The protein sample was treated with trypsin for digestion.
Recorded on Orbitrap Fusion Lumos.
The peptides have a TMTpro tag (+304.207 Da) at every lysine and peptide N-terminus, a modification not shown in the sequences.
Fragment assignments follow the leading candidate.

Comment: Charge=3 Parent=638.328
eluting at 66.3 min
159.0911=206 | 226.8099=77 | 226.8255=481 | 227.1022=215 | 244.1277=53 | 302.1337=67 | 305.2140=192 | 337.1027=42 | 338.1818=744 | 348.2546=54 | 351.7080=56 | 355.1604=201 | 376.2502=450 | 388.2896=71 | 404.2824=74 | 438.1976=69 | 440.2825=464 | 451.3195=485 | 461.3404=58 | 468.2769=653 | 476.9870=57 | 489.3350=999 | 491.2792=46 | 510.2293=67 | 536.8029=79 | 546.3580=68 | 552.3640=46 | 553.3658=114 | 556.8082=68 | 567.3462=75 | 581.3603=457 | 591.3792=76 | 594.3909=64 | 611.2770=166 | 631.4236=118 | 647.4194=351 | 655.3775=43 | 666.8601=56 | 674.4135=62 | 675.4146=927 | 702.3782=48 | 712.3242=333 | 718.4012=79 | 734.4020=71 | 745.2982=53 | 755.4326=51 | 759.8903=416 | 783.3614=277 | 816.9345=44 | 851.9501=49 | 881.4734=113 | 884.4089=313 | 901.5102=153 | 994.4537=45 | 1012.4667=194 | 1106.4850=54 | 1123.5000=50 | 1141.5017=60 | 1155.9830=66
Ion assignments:
y2 +YR: 338.1818
y4 +GD: 510.2293
y5 +T: 611.2770
y6 +T: 712.3242
y7 +A: 783.3614
y8 +T: 884.4089
y9 +Q: 1012.4667
y10 +E: 1141.5017
b1 +A: 376.2502
b2 +L: 489.3350
b3 +W: 675.4146
b5 +PE: 901.5102
y9-H2O: 994.4537
y10-H2O: 1123.5000
a1: 348.2546
a2: 461.3404
a3: 647.4194
PE internal: 227.1022
PEQ internal: 355.1604
imm W: 159.0911
intact tag: 305.2140
First choice: ALWPEQTATTGDYR
Match probability: 99%
Modified residues: only the fixed ones
Formula: C79[13C]7H130N20[15N]2O27
Explained intensity: 54%
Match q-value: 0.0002
Precursor neutral mass: 1911.962 Da
Stretches of unproven order: G11-D12, Y13-R14